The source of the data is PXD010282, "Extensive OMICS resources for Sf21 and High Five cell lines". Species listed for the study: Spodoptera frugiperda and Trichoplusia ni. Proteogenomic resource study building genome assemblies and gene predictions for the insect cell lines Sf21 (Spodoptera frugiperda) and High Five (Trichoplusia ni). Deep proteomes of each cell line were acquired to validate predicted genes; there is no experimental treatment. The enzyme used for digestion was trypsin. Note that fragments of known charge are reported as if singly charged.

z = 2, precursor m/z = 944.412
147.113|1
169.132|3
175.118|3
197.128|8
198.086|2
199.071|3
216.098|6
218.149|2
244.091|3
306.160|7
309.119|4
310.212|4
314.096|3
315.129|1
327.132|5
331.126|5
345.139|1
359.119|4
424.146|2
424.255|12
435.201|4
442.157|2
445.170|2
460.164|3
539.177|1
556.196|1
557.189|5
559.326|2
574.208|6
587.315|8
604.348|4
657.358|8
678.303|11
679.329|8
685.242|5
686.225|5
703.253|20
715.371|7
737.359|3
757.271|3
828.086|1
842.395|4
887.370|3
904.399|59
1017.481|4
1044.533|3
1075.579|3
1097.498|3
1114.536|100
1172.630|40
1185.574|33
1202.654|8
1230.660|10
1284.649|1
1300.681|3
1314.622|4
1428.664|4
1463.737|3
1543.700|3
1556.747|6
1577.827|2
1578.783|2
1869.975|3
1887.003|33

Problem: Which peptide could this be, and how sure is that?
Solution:
1) (+42.01)-SSQDNEAPLPEGWEMR - 99%

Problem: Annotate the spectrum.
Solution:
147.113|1 n/a
169.132|3 n/a
175.118|3 y1
197.128|8 n/a
198.086|2 internal-SQ-H2O
199.071|3 b2-H2O
216.098|6 internal-SQ
218.149|2 n/a
244.091|3 internal-QD
306.160|7 y2
309.119|4 n/a
310.212|4 n/a
314.096|3 n/a
315.129|1 internal-NEA
327.132|5 b3-H2O
331.126|5 internal-SQD
345.139|1 b3
359.119|4 internal-DNE
424.146|2 n/a
424.255|12 n/a
435.201|4 y3
442.157|2 b4-H2O
445.170|2 internal-SQDN
460.164|3 b4
539.177|1 n/a
556.196|1 b5-H2O
557.189|5 b5-NH3
559.326|2 n/a
574.208|6 b5
587.315|8 n/a
604.348|4 n/a
657.358|8 n/a
678.303|11 y5
679.329|8 n/a
685.242|5 b6-H2O
686.225|5 b6-NH3
703.253|20 b6
715.371|7 n/a
737.359|3 n/a
757.271|3 b7-NH3
828.086|1 n/a
842.395|4 n/a
887.370|3 y7-NH3
904.399|59 y7
1017.481|4 y8
1044.533|3 n/a
1075.579|3 n/a
1097.498|3 y9-NH3
1114.536|100 y9
1172.630|40 n/a
1185.574|33 y10
1202.654|8 n/a
1230.660|10 n/a
1284.649|1 n/a
1300.681|3 n/a
1314.622|4 y11
1428.664|4 y12
1463.737|3 n/a
1543.700|3 y13
1556.747|6 n/a
1577.827|2 n/a
1578.783|2 n/a
1869.975|3 n/a
1887.003|33 n/a

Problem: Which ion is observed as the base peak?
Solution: That's y9 at m/z 1114.536, in other words the last 9 residues (PLPEGWEMR), charge 1+.

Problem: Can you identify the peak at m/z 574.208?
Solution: The ion observed at m/z 574.208 is b5. It represents the first 5 residues (SSQDN), charge 1+.

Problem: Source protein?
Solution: Peptidyl-prolyl cis-trans isomerase (LOC113499248, A0A7E5W5F6, Trichoplusia ni), residues 2 to 17.

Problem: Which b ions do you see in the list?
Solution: b3, b4, b5 and b6.